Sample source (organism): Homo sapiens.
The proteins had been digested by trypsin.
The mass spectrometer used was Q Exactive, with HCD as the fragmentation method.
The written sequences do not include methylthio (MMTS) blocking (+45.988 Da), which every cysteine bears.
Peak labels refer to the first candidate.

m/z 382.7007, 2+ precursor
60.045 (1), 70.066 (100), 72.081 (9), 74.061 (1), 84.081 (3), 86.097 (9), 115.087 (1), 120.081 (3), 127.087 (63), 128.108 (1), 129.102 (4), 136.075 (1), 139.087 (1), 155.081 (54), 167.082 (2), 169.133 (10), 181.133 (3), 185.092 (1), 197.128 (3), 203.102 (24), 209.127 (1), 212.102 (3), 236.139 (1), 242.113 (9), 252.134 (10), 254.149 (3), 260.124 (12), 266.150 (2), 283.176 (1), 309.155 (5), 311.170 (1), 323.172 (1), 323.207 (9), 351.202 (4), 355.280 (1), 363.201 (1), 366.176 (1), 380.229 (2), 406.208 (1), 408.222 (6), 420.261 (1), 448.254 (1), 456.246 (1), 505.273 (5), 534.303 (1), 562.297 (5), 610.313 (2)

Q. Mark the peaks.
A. {"y2 +PS": 203.10, "y3 +G": 260.12, "y5 +PV": 456.25, "y7 +PG": 610.31, "b2 +GP": 155.08, "b3 +P": 252.13, "b4 +G": 309.16, "b5 +P": 406.21, "b6 +V": 505.27, "b7 +G": 562.30, "y2-H2O": 185.09, "y3-H2O": 242.11, "a2": 127.09, "a7": 534.30, "internal PV-CO": 169.13, "internal PV": 197.13, "internal GPV": 254.15, "internal GPVG": 311.17, "internal PGPV": 351.20, "internal PGPVG": 408.22, "internal PPGPV": 448.25, "immonium S": 60.05, "immonium P": 70.07, "immonium V": 72.08}

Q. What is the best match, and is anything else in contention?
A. GPPGPVGPS
Estimated confidence: 98%

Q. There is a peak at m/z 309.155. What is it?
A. m/z 309.155 is identified as b4, representing the first 4 residues (GPPG), charge 1+.

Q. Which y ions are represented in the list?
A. y2, y3, y5 and y7.

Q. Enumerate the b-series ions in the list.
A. b2, b3, b4, b5, b6 and b7.

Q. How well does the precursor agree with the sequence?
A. m/z (calc) = 382.7005; error = +0.5 ppm.